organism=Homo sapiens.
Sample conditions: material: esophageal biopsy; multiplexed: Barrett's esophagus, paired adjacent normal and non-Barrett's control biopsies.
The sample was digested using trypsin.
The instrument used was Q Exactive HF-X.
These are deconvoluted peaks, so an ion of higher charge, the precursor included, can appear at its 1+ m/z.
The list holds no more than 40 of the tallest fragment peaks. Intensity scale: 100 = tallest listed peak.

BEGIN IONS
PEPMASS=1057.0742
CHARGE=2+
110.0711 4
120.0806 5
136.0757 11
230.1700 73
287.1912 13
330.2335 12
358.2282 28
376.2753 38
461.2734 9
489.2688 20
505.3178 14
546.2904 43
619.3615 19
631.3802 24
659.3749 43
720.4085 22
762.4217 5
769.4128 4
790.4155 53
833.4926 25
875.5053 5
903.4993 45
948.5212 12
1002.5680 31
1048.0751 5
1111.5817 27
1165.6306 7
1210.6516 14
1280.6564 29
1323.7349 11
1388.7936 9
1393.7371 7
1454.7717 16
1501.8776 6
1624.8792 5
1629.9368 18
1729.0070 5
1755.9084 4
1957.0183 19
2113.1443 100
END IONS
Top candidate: [+229.1629]-GAMGIMLVYDITNEK[+229.1629] - 99%
Modified residues: a TMT 6/10/11-plex tag on the N-terminus and a TMT 6/10/11-plex tag on K15 | Elemental formula: C88[13C]8H159N19[15N]2O27S2 | Theoretical neutral mass: 2112.1365 Da | Error: -1.2 ppm | Cleavages seen: 14 of 14 | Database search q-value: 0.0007 | Order taken from the database: none
Annotation:
- 136.08: Imm-Y
- 230.17: cleaved tag
- 287.19: b1
- 330.23: a2
- 358.23: b2
- 376.28: y1
- 461.27: a3
- 489.27: b3
- 505.32: y2
- 546.29: b4
- 619.36: y3
- 631.38: a5
- 659.37: b5
- 720.41: y4
- 762.42: a6
- 790.42: b6
- 833.49: y5
- 875.51: a7
- 903.50: b7
- 948.52: y6
- 1002.57: b8
- 1048.08: prec-H2O^2+
- 1111.58: y7
- 1165.63: b9
- 1210.65: y8
- 1280.66: b10
- 1323.73: y9
- 1393.74: b11
- 1454.77: y10
- 1624.88: y12
- 1755.91: y13
- 2113.14: prec